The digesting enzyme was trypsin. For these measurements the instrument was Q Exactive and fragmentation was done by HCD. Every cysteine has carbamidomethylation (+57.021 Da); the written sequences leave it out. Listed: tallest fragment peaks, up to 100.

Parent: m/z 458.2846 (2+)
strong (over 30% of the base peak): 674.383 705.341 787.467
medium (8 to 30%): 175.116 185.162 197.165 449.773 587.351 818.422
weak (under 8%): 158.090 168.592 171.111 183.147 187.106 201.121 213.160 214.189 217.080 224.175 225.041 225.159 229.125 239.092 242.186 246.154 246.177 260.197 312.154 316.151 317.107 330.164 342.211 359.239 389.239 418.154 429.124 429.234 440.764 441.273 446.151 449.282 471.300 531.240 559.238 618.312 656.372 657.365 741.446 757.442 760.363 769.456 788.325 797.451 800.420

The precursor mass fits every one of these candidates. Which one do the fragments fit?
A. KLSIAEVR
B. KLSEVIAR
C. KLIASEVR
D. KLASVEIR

Candidate B.

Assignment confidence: 99%
Peak annotations:
158.09 y1-NH3
175.12 y1
201.12 internal-LS
214.19 a2
217.08 internal-SE
224.18 b2-H2O
225.16 b2-NH3
229.13 y2-NH3
242.19 b2
246.15 y2
312.15 internal-LSE-H2O
316.15 internal-SEV
330.16 internal-LSE
342.21 y3-NH3
359.24 y3
429.23 internal-LSEV
449.28 precursor-H2O^2+
449.77 precursor-NH3^2+
587.35 y5
656.37 y6-H2O
657.37 y6-NH3
674.38 y6
741.45 b7
769.46 y7-H2O
787.47 y7
Likely co-fragmented peptide: VLSNDEIK (2+), giving b2 213.16, y2 260.20, y3 389.24, y5 618.31, y6 705.34, y7 818.42